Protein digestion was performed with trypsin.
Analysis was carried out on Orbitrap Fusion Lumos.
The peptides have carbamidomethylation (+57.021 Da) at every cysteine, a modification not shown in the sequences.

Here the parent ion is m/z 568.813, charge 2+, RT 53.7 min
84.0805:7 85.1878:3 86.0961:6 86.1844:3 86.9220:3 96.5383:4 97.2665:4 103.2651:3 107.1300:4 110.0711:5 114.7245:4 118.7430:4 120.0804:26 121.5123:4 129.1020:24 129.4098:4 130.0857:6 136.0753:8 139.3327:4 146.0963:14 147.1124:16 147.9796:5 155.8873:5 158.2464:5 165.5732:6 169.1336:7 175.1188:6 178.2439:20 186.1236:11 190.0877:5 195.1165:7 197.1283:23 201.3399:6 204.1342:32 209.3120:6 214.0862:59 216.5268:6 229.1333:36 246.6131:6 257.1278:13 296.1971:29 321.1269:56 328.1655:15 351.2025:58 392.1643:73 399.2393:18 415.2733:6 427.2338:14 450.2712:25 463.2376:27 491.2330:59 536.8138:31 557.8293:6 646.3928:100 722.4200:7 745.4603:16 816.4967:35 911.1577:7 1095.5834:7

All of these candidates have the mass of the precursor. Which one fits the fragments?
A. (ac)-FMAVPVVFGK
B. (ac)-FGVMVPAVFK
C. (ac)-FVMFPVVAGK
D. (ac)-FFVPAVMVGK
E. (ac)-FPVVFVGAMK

Option A. b and y ions with a match: 11 for A, 2 for B, 3 for C, 4 for D and 2 for E.

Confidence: strong, 90%
Fragment annotation: 84.0805 [immonium K-NH3], 120.0804 [immonium F], 129.1020 [y1-H2O], 130.0857 [y1-NH3], 147.1124 [y1], 169.1336 [internal VP-CO], 186.1236 [y2-H2O], 190.0877 [b1], 197.1283 [internal VP], 204.1342 [y2], 296.1971 [internal VPV], 321.1269 [b2], 351.2025 [y3], 392.1643 [b3], 450.2712 [y4], 463.2376 [a4], 491.2330 [b4], 646.3928 [y6], 745.4603 [y7], 816.4967 [y8]